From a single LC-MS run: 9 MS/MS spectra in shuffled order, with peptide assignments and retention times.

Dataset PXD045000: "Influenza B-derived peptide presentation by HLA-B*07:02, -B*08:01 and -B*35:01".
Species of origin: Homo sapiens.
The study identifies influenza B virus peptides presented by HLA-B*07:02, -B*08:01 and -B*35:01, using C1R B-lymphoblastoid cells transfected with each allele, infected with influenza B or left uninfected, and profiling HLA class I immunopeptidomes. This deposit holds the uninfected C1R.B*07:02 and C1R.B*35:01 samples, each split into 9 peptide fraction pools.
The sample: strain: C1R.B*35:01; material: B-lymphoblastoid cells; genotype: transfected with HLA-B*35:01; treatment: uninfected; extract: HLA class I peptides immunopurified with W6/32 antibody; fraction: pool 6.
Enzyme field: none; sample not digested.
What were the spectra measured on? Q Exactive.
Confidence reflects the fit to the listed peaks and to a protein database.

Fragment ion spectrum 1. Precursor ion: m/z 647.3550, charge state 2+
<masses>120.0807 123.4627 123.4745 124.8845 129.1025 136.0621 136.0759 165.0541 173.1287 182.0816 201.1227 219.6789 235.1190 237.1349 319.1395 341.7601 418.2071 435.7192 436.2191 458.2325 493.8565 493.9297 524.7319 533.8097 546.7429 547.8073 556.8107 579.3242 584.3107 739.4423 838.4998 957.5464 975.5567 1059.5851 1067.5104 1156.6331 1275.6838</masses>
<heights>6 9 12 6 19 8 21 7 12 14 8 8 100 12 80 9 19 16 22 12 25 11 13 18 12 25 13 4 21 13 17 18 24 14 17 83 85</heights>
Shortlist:
1. HPSEKALIVHY | 0.99
Peak labels: {"136.08": "imm. Y", "182.08": "y1", "235.12": "b2", "237.13": "VH internal", "319.14": "y2", "418.21": "y3", "547.81": "b10-H2O++", "556.81": "b10++", "957.55": "b9-H2O", "975.56": "b9", "1059.59": "y9", "1156.63": "y10"}
Eluted at 35.3 min

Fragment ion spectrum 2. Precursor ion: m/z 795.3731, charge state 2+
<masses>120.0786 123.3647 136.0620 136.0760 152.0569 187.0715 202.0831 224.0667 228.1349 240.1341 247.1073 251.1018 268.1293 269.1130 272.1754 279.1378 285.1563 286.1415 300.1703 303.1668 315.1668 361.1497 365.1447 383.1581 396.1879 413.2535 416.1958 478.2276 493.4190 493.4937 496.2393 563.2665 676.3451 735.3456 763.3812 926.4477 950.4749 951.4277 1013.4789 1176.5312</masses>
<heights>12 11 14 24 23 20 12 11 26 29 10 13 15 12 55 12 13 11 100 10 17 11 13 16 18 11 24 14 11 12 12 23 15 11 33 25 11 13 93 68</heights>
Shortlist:
1. EGVQYSYSLFHLM(+15.99) | 0.99
Peak labels: {"120.08": "imm. F", "136.08": "imm. Y", "187.07": "b2", "228.13": "VQ internal", "251.10": "YS internal", "268.13": "b3-H2O", "279.14": "y2", "285.16": "GVQ internal", "286.14": "b3", "396.19": "b4-H2O", "416.20": "y3", "478.23": "VQYS internal", "563.27": "y4", "676.35": "y5", "763.38": "y6", "926.45": "y7", "1013.48": "y8", "1176.53": "y9"}
Eluted at 64.8 min

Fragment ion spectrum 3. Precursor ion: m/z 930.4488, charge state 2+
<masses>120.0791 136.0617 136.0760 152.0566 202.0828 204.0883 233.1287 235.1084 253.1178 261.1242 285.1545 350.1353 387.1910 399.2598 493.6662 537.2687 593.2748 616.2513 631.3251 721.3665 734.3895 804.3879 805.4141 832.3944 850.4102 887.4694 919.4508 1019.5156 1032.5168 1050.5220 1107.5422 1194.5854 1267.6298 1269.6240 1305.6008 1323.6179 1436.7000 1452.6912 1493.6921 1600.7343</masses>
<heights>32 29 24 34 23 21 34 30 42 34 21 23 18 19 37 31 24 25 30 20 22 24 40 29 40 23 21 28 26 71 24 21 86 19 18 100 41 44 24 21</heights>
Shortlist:
1. YPFANKESIGSELGNSF | 0.99
Peak labels: {"120.08": "imm. F", "136.08": "imm. Y", "202.08": "NS internal", "233.13": "a2", "235.11": "y2-H2O", "253.12": "y2", "261.12": "b2", "285.15": "LGN internal", "350.14": "y3-NH3", "537.27": "y5", "593.27": "b5", "721.37": "b6", "804.39": "b15++", "832.39": "b7-H2O", "850.41": "b7", "1032.52": "b9-H2O", "1050.52": "b9", "1107.54": "b10", "1194.59": "b11", "1267.63": "y12", "1305.60": "b12-H2O", "1323.62": "b12", "1436.70": "b13", "1452.69": "y14"}
Eluted at 58.8 min

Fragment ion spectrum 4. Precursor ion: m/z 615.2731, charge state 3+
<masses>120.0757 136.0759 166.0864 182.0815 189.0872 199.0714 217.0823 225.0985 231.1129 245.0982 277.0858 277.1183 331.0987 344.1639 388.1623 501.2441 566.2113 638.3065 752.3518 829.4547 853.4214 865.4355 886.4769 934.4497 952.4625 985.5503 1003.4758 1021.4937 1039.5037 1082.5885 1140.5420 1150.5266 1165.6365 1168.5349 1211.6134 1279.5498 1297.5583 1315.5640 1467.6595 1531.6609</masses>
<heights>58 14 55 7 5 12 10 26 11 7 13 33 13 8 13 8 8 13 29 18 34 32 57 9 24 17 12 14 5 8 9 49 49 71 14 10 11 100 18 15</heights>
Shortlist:
1. SHYIHNLSSEM(+15.99)FSEF | 0.99
Peak labels: {"136.08": "imm. Y", "166.09": "y1", "189.09": "SE-CO internal", "199.07": "SE-H2O internal", "217.08": "SE internal", "225.10": "b2", "277.09": "EM(+15.99) internal", "277.12": "y2-H2O", "388.16": "b3", "501.24": "b4", "638.31": "b5", "752.35": "b6", "865.44": "b7", "934.45": "b8-H2O", "952.46": "b8", "1021.49": "b9-H2O", "1039.50": "b9", "1140.54": "a10", "1150.53": "b10-H2O", "1168.53": "b10", "1297.56": "b11-H2O", "1315.56": "b11", "1531.66": "b13-H2O"}
Eluted at 52.0 min

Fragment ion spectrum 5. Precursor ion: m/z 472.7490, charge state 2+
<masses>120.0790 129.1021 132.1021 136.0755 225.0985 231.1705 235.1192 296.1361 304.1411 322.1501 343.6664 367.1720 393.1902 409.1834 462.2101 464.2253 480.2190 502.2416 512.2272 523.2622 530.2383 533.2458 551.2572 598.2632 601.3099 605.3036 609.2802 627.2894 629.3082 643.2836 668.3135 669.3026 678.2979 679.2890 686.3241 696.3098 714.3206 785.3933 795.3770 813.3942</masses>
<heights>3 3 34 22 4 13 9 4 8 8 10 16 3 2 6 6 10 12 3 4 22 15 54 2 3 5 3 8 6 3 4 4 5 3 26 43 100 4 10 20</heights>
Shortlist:
1. SPHSAAYVL | 0.99
Peak labels: {"132.10": "y1", "136.08": "imm. Y", "225.10": "HS internal", "231.17": "y2", "235.12": "PH internal", "296.14": "HSA internal", "304.14": "b3-H2O", "322.15": "b3", "367.17": "HSAA internal", "393.19": "PHSA internal", "409.18": "b4", "462.21": "b5-H2O", "464.23": "PHSAA internal", "480.22": "b5", "523.26": "a6", "533.25": "b6-H2O", "551.26": "b6", "627.29": "PHSAAY internal", "686.32": "a7", "696.31": "b7-H2O", "714.32": "b7", "785.39": "a8", "795.38": "b8-H2O", "813.39": "b8"}
Eluted at 34.7 min

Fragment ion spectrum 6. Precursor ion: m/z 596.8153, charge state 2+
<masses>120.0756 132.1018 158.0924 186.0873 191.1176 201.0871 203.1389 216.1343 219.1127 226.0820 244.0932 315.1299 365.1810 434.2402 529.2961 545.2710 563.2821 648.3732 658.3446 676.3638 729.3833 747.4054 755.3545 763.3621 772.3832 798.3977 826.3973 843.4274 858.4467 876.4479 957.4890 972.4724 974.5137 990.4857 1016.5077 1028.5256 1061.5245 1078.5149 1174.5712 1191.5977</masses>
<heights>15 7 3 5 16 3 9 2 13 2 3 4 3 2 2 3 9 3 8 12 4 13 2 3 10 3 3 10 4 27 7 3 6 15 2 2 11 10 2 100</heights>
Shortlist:
1. FASKEIAENAL | 0.99
Peak labels: {"132.10": "y1", "158.09": "NA-CO internal", "186.09": "NA internal", "191.12": "a2", "201.09": "AE internal", "203.14": "y2", "216.13": "SK internal", "219.11": "b2", "226.08": "EN-H2O internal", "244.09": "EN internal", "315.13": "AEN internal", "434.24": "b4", "545.27": "b5-H2O", "563.28": "b5", "648.37": "a6", "676.36": "b6", "747.41": "b7", "876.45": "b8", "957.49": "y9-NH3", "972.47": "b9-H2O", "974.51": "y9", "990.49": "b9", "1028.53": "y10-NH3", "1061.52": "b10"}
Eluted at 40.0 min

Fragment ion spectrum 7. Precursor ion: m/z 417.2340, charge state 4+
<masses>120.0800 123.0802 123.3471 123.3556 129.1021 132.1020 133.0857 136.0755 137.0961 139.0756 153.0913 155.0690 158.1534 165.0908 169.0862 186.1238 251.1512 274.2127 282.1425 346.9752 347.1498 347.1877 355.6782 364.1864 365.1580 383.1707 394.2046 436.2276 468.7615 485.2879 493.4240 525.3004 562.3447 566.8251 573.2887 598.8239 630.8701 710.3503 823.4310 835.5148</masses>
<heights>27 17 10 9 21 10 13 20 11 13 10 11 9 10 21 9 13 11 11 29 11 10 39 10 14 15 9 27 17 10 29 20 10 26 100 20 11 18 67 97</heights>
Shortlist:
1. NNLKM(+15.99)LLLHHNRF | 0.99
Peak labels: {"120.08": "imm. F", "355.68": "y5++", "436.23": "y3", "468.76": "y7++", "525.30": "y8++", "566.83": "y9-CH4SO++", "573.29": "y4", "598.82": "y9++", "710.35": "y5", "823.43": "y6"}
Eluted at 72.8 min

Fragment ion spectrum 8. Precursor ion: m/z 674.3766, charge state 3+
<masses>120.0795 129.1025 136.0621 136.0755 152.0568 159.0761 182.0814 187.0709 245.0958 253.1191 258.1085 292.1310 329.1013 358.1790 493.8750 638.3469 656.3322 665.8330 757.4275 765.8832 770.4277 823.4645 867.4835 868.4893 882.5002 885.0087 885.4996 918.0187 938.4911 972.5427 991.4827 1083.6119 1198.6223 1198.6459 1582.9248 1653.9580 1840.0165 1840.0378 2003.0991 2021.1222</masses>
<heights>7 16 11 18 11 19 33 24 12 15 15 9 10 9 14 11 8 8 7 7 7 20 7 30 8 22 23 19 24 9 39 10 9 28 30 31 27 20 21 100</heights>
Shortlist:
1. DAAEIRLVSKDGKSKGIAY | 0.99
Peak labels: {"136.08": "imm. Y", "159.08": "a2", "182.08": "y1", "187.07": "b2", "253.12": "y2", "258.11": "b3", "638.35": "y6", "656.33": "b6", "823.46": "y8", "868.49": "b8", "882.50": "y16++", "885.01": "b17++", "918.02": "y17++", "938.49": "y9", "1083.61": "b10", "1198.65": "b11", "1840.04": "b18"}
Eluted at 45.3 min

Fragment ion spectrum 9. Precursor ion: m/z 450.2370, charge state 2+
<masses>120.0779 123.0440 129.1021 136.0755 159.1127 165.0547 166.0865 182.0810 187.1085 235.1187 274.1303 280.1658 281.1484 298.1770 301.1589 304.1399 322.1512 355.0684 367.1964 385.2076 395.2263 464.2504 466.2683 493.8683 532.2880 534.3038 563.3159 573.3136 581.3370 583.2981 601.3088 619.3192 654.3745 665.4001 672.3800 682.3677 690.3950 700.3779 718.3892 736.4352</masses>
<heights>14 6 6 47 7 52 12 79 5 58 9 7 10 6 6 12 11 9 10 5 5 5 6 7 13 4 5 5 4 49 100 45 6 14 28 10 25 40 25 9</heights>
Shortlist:
1. HPSPLSVY | 0.98
Peak labels: {"136.08": "imm. Y", "159.11": "SV-CO internal", "182.08": "y1", "187.11": "SV internal", "235.12": "b2", "280.17": "SPL-H2O internal", "281.15": "y2", "298.18": "SPL internal", "301.16": "b6-H2O++", "304.14": "b3-H2O", "322.15": "b3", "385.21": "SPLS internal", "395.23": "PSPL internal", "532.29": "b5", "601.31": "b6-H2O", "619.32": "b6", "690.40": "a7", "700.38": "b7-H2O", "718.39": "b7"}
Eluted at 38.2 min